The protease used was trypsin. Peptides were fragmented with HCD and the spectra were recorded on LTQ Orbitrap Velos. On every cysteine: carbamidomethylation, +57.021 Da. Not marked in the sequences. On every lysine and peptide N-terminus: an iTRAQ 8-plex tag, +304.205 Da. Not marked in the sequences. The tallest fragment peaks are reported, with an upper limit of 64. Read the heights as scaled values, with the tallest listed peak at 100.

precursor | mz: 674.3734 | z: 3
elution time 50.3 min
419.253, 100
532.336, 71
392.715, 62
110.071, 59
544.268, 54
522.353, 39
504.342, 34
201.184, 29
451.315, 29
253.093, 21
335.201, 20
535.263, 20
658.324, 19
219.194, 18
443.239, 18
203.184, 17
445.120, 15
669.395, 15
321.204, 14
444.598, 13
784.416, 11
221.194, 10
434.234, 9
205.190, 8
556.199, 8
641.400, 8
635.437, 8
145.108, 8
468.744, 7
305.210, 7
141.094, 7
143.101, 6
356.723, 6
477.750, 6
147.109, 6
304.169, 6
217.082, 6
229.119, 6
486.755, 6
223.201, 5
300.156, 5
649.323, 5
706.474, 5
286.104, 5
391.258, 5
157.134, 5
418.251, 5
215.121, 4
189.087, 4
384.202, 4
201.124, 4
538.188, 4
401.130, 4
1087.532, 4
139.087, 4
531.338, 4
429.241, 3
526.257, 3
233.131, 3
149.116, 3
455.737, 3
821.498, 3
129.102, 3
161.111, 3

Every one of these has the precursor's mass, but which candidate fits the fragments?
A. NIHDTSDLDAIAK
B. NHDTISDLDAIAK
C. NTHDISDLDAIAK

(A)

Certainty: 99%
Assignments:
110.071,imm(H)
189.087,internal TS
201.124,internal DL-CO
217.082,internal DT
229.119,internal DL
253.093,internal HD
300.156,internal LDA
305.210,tag ion
335.201,b3++
384.202,b4-NH3++
391.258,a1
392.715,b4++
419.253,b1
434.234,b5-H2O++
443.239,b5++
451.315,y1
477.750,b6-H2O++
486.755,b6++
504.342,a2
522.353,y2
532.336,b2
535.263,b7-H2O++
544.268,b7++
635.437,y3
641.400,a3
649.323,b9-H2O++
658.324,b9++
669.395,b3
706.474,y4
784.416,b4
821.498,y5
1087.532,b7